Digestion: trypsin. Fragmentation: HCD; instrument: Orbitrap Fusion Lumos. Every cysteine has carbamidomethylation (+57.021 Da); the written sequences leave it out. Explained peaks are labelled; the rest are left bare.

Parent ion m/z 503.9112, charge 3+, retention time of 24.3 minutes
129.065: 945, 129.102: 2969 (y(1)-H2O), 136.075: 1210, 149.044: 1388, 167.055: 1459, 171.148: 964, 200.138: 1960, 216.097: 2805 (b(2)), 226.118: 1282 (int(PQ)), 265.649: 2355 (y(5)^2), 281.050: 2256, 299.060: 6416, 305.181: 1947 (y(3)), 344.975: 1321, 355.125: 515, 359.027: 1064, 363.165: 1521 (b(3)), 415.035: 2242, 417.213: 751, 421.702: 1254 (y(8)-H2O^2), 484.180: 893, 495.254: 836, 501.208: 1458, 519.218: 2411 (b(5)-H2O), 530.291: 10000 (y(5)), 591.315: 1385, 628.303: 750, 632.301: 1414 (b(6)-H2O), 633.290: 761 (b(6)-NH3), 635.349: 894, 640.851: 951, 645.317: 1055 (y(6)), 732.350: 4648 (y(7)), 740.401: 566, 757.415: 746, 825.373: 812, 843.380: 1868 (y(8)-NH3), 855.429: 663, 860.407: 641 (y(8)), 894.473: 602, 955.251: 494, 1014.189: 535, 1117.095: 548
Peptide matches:
#1 TNFSSLQSDPQASK, confident, 99%
Modified residues: none
Theoretical neutral mass: 1508.7107 Da
Precursor mass error: +0.7 ppm
Share of listed intensity explained: 52%
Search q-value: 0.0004